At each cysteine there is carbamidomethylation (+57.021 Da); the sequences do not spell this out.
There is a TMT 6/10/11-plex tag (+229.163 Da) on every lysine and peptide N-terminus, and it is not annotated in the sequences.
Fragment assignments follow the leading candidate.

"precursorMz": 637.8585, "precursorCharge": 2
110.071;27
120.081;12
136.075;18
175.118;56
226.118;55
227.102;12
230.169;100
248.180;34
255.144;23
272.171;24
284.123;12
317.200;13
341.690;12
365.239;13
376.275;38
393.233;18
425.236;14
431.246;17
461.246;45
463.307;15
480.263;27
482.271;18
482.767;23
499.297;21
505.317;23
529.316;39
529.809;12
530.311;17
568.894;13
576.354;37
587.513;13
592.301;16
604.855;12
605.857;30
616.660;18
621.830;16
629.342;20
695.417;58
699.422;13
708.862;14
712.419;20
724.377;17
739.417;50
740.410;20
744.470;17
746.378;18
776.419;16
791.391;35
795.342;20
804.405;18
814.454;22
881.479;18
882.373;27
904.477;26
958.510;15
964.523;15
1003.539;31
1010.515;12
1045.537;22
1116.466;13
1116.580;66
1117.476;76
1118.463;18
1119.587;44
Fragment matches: 175.118 y(1) +R | 272.171 y(2) +P | 958.510 y(8) | 317.200 b(1) +S | 431.246 b(2) +N | 530.311 b(3) +V | 791.391 b(5) +CT | 904.477 b(6) +L | 1003.539 b(7) +V | 255.144 y(2)-NH3 | 629.342 parent-NH3++ | 230.169 cleaved tag
Best hit: SNVCTLVPR, probability 0.99
Mods: only the fixed ones
Elemental formula: C51[13C]4H96N15[15N]O16S
Precursor error: +0.7 ppm
Share of listed intensity explained: 23%
Precursor neutral mass: 1273.702 Da

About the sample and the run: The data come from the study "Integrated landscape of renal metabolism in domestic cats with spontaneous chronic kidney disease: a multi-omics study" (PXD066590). The sample analysed here came from Felis catus. The sample: material: kidney cortex. Proteolysis: trypsin. Analysis was carried out on Orbitrap Fusion Lumos.